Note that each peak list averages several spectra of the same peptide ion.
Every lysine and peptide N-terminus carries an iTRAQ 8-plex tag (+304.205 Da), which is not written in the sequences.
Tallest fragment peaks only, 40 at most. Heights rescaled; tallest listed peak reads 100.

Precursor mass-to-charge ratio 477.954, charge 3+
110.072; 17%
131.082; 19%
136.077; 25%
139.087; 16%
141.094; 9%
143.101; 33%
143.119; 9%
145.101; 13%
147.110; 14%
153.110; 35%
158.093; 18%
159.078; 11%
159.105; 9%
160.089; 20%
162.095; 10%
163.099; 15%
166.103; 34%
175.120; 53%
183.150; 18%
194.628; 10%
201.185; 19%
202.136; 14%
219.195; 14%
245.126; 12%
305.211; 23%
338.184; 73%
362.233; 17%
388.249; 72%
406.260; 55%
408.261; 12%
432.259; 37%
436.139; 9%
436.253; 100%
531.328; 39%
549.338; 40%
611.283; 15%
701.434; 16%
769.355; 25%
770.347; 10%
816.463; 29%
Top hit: TPLN(+0.98)GIVGLSR
Estimated confidence: confident, 99%
Molecular formula: C56[13C]7H110N17[15N]O19
Intensity explained: 28%
Cleavages seen: 6 of 10
Labelled peaks: 158.093 = y1-NH3; 175.120 = y1; 245.126 = y2-NH3; 305.211 = whole tag; 406.260 = b1; 432.259 = y4; 531.328 = y5; 701.434 = y7; 816.463 = y8

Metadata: Biological source: Escherichia coli. Dissociation method: HCD.